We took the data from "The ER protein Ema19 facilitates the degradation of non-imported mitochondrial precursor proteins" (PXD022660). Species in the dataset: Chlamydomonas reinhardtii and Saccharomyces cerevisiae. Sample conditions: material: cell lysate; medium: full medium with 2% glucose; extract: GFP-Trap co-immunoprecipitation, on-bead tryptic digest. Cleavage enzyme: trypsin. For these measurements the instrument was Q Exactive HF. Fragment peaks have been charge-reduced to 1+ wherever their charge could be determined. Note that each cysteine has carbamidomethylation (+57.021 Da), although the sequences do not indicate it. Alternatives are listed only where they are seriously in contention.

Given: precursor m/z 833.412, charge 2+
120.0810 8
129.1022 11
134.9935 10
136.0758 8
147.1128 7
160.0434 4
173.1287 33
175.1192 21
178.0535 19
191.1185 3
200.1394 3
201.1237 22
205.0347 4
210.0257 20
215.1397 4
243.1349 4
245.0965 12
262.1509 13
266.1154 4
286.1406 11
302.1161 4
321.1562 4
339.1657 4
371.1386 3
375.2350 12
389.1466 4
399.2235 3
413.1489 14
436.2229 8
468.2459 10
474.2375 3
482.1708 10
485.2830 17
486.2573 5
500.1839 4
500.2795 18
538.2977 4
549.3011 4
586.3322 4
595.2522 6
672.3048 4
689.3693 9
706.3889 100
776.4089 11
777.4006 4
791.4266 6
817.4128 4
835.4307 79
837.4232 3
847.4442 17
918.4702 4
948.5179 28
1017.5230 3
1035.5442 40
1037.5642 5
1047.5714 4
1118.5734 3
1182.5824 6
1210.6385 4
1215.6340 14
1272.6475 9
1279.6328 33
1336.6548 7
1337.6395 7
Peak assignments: 136.0758 (imm Y), 173.1287 (a2), 175.1192 (y1), 201.1237 (b2), 215.1397 (int LE-CO), 243.1349 (int LE), 245.0965 (int PM[Oxidation]), 262.1509 (y2), 302.1161 (int GPM[Oxidation]), 375.2350 (y3), 389.1466 (int GPM[Oxidation]S), 538.2977 (y4), 706.3889 (y6), 817.4128 (y7-H2O), 835.4307 (y7), 948.5179 (y8), 1035.5442 (y9), 1182.5824 (y10), 1215.6340 (y11-CH4SO), 1279.6328 (y11), 1336.6548 (y12)
Assignment: SLEGPM[Oxidation]SIEPAYISR, probability 0.99
PTMs: oxidation on M6 | Elemental formula: C72H116N18O25S | Theoretical neutral mass: 1664.8080 Da | Neutral mass: 1664.809 Da